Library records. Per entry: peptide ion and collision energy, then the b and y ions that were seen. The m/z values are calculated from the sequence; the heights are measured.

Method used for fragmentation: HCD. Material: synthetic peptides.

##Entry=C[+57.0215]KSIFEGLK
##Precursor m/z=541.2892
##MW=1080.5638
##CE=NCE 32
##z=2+
idx	Peak m/z	relative abundance	assignment
1	147.11	64	y1
2	260.20	17	y2
3	289.13	22	b2
4	317.22	26	y3
5	376.16	10	b3
6	446.26	12	y4
7	461.27	16	y8(2+)
8	489.25	3	b4
9	593.33	25	y5
10	706.41	19	y6
11	793.45	100	y7
12	822.38	9	b7
13	921.54	6	y8
14	935.47	6	b8

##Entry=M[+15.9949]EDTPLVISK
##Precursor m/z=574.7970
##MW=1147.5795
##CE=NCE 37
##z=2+
idx	Peak m/z	relative abundance	assignment
1	147.11	34	y1
2	234.14	100	y2
3	277.09	27	b2
4	328.72	10	y6(2+)
5	347.23	67	y3
6	392.11	20	b3
7	446.30	31	y4
8	493.16	15	b4
9	559.38	9	y5
10	590.21	2	b5
11	656.43	62	y6
12	703.30	5	b6
13	757.48	21	y7
14	802.37	4	b7
15	872.51	18	y8
16	1001.55	7	y9

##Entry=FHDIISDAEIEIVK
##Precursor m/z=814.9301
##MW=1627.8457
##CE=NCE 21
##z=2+
idx	Peak m/z	relative abundance	assignment
1	147.11	8	y1
2	246.18	8	y2
3	285.13	100	b2
4	359.27	9	y3
5	400.16	41	b3
6	488.31	6	y4
7	513.25	60	b4
8	571.28	3	b10(2+)
9	601.39	7	y5
10	626.33	58	b5
11	635.80	11	b11(2+)
12	692.34	8	b12(2+)
13	713.36	11	b6
14	730.43	5	y6
15	741.40	40	y13(2+)
16	801.47	16	y7
17	828.39	11	b7
18	899.43	6	b8
19	916.50	15	y8
20	1003.53	73	y9
21	1028.47	7	b9
22	1116.61	63	y10
23	1141.55	7	b10
24	1229.70	26	y11
25	1270.59	9	b11
26	1344.73	90	y12
27	1383.68	10	b12
28	1482.75	7	b13

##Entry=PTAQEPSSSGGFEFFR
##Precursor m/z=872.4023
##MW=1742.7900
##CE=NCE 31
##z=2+
idx	Peak m/z	relative abundance	assignment
1	175.12	22	y1
2	199.11	17	b2
3	270.14	12	b3
4	398.20	21	b4
5	527.25	22	b5
6	609.28	14	y11(2+)
7	859.41	8	y7
8	946.44	9	y8
9	1120.51	13	y10
10	1217.56	100	y11
11	1346.60	23	y12
12	1545.70	8	y14

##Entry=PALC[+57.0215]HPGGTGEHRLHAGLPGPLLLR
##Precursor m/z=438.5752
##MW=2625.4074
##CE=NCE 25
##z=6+
idx	Peak m/z	relative abundance	assignment
1	144.61	1	y2(2+)
2	169.10	5	b2
3	175.12	15	y1
4	201.15	4	y3(2+)
5	282.18	1	b3
6	288.20	39	y2
7	290.14	3	b5(2+)
8	306.22	15	y5(2+)
9	367.18	1	b7(2+)
10	383.25	2	y7(2+)
11	401.29	100	y3
12	442.21	1	b4
13	457.55	1	b13(3+)
14	474.72	1	b10(2+)
15	495.25	1	b14(3+)
16	514.37	48	y4
17	539.24	4	b11(2+)
18	540.93	6	b15(3+)
19	564.61	4	b16(3+)
20	579.27	10	b5
21	583.62	40	b17(3+)
22	611.42	5	y5
23	621.31	72	b18(3+)
24	668.45	3	y6
25	672.67	21	b20(3+)
26	742.36	1	b14(2+)
27	810.89	1	b15(2+)
28	874.92	3	b17(2+)
29	931.47	2	b18(2+)

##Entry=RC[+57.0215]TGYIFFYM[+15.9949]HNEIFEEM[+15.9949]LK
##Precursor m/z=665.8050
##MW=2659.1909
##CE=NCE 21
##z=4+
idx	Peak m/z	relative abundance	assignment
1	147.11	2	y1
2	319.64	5	b5(2+)
3	333.16	1	y5(2+)
4	376.18	14	b6(2+)
5	406.70	19	y6(2+)
6	449.72	21	b7(2+)
7	463.24	2	y7(2+)
8	475.21	10	b4
9	523.25	8	b8(2+)
10	536.27	9	y4
11	579.25	19	b13(3+)
12	588.27	12	y13(3+)
13	604.78	2	b9(2+)
14	616.94	1	b14(3+)
15	637.29	32	y14(3+)
16	638.27	100	b5
17	653.31	4	y10(2+)
18	674.98	6	y15(3+)
19	726.83	10	y11(2+)
20	751.36	86	b6
21	803.85	2	b12(2+)
22	808.36	48	y12(2+)
23	812.39	57	y6
24	868.37	48	b13(2+)
25	881.89	74	y13(2+)
26	898.42	24	b7
27	924.91	22	b14(2+)
28	955.43	68	y14(2+)
29	998.45	3	b15(2+)
30	1011.97	5	y15(2+)
31	1045.49	3	b8
32	1305.61	1	y10

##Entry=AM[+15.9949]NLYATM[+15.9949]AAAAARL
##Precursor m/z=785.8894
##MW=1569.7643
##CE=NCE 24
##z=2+
idx	Peak m/z	relative abundance	assignment
1	219.08	43	b2
2	288.20	24	y2
3	333.12	74	b3
4	359.24	29	y3
5	430.28	43	y4
6	446.21	91	b4
7	481.76	1	y10(2+)
8	501.31	36	y5
9	563.29	5	y11(2+)
10	572.35	22	y6
11	609.27	29	b5
12	619.83	1	y12(2+)
13	643.39	24	y7
14	676.85	7	y13(2+)
15	680.31	16	b6
16	720.34	10	b14(2+)
17	750.37	3	y14(2+)
18	781.35	5	b7
19	790.42	21	y8
20	891.47	52	y9
21	928.39	4	b8
22	962.51	86	y10
23	999.43	4	b9
24	1070.46	7	b10
25	1125.57	100	y11
26	1141.50	8	b11
27	1212.54	4	b12
28	1238.66	12	y12
29	1283.58	3	b13
30	1352.70	24	y13

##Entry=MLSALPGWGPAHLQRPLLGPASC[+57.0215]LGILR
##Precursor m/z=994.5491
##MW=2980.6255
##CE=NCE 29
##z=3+
idx	Peak m/z	relative abundance	assignment
1	175.12	5	y1
2	245.13	18	b2
3	332.16	11	b3
4	403.20	35	b4
5	458.31	1	y4
6	516.29	13	b5
7	761.95	3	y14(2+)
8	808.43	1	b15(2+)
9	818.46	1	y7
10	825.98	2	y15(2+)
11	856.44	2	b8
12	882.52	5	y16(2+)
13	913.50	10	b17(2+)
14	951.05	2	y17(2+)
15	986.55	3	y9
16	1035.09	9	y19(2+)
17	1043.57	3	y10
18	1063.60	21	y20(2+)
19	1156.64	5	y21(2+)
20	1156.65	5	y11
21	1233.68	100	y23(2+)
22	1290.22	4	y24(2+)
23	1366.79	2	y13
24	1369.26	2	y26(2+)

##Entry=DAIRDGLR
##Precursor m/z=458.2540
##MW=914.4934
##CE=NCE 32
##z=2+
idx	Peak m/z	relative abundance	assignment
1	175.12	25	y1
2	187.07	8	b2
3	286.15	1	b5(2+)
4	288.20	1	y2
5	300.16	2	b3
6	308.68	2	y5(2+)
7	314.66	1	b6(2+)
8	345.22	35	y3
9	365.22	4	y6(2+)
10	400.74	100	y7(2+)
11	456.26	9	b4
12	460.25	14	y4
13	571.28	21	b5
14	616.35	1	y5
15	628.30	7	b6
16	741.39	13	b7

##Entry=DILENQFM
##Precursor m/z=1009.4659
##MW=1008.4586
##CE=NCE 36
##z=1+
idx	Peak m/z	relative abundance	assignment
1	150.06	22	y1
2	229.12	100	b2
3	297.13	13	y2
4	342.20	56	b3
5	425.19	4	y3
6	471.24	27	b4
7	539.23	2	y4
8	585.29	13	b5
9	713.35	17	b6
10	860.41	3	b7